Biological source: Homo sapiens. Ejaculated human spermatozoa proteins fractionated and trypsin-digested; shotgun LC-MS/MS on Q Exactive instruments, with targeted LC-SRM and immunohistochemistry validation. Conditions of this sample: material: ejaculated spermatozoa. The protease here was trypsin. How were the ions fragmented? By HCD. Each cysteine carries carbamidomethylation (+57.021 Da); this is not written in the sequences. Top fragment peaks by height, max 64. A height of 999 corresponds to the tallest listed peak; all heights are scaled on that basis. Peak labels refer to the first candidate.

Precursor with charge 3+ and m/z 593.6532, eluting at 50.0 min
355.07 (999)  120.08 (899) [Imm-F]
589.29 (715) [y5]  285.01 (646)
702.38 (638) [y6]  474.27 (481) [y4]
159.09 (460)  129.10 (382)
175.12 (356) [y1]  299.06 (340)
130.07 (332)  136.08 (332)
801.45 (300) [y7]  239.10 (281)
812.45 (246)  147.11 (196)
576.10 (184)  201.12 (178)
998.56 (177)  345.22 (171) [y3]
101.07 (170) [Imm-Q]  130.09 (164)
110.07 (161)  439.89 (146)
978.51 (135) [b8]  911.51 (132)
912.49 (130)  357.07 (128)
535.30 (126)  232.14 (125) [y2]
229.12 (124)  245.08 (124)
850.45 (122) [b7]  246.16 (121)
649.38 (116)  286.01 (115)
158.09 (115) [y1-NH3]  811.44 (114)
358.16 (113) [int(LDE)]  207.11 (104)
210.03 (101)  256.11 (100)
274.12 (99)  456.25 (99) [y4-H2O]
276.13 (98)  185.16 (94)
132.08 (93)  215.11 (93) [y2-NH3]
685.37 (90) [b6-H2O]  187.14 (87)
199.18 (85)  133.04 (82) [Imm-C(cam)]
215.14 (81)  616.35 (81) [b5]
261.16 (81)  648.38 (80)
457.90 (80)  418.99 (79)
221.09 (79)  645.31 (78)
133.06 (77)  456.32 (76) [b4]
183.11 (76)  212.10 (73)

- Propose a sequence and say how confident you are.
  KTLLCSFQVLDELGR - 99%

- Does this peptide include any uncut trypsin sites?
  Uncut after K1; total 1.

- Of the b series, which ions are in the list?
  b4, b5, b7 and b8.

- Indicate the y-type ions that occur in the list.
  y1, y2, y3, y4, y5, y6 and y7.

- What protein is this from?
  Cathepsin F (CTSF, Q9UBX1), residues 102 to 116.